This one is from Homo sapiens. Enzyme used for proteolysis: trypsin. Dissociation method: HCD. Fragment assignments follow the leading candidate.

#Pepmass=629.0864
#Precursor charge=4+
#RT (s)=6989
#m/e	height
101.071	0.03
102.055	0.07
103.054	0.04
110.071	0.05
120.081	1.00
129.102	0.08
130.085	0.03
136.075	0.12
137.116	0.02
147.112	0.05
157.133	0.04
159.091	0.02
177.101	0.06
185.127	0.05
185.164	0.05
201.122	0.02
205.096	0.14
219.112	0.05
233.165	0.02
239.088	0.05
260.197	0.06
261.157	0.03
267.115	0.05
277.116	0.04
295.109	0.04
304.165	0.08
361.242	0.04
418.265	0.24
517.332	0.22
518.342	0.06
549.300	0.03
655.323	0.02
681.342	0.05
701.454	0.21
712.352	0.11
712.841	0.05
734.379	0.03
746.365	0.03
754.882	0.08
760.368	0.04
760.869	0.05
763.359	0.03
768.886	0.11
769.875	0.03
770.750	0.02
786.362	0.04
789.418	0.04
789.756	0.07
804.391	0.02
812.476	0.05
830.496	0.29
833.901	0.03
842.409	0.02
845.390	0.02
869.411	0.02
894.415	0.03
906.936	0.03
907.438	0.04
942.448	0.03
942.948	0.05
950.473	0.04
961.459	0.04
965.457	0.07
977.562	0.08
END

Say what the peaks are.
147.112 [y1+ +K]; 260.197 [y2+ +L]; 361.242 [y3+ +T]; 418.265 [y4+ +G]; 517.332 [y5+ +V]; 701.454 [y7+ +AL]; 830.496 [y8+ +E]; 977.562 [y9+ +F]; 789.418 [y21+++]; 205.096 [b2+ +FG]; 304.165 [b3+ +V]; 950.473 [b8+]; 655.323 [b11++ +KC[Carbamidomethyl]A]; 712.352 [b12++ +N]; 768.886 [b13++ +L]; 842.409 [b14++ +F]; 906.936 [b15++ +E]; 942.448 [b16++ +A]; 129.102 [y1-H2O+]; 130.085 [y1-NH3+]; 201.122 [y4-NH3++]; 812.476 [y8-H2O+]; 760.368 [b13-NH3++]; 833.901 [b14-NH3++]; 177.101 [a2+]; 157.133 [internal AL-CO]; 185.127 [internal AL]; 233.165 [internal LF-CO]; 261.157 [internal LF]; 277.116 [internal FE]; 102.055 [Imm-E]; 120.081 [Imm-F]; 760.869 [b13-NH3++ isotope]; 789.756 [y21+++ isotope]; 907.438 [b15++ isotope]; 942.948 [b16++ isotope]

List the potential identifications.
1. FGVLFRDDKC[Carbamidomethyl]ANLFEALVGTLK (prob. 99%)

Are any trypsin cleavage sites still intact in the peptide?
2 missed: after R6 and K9.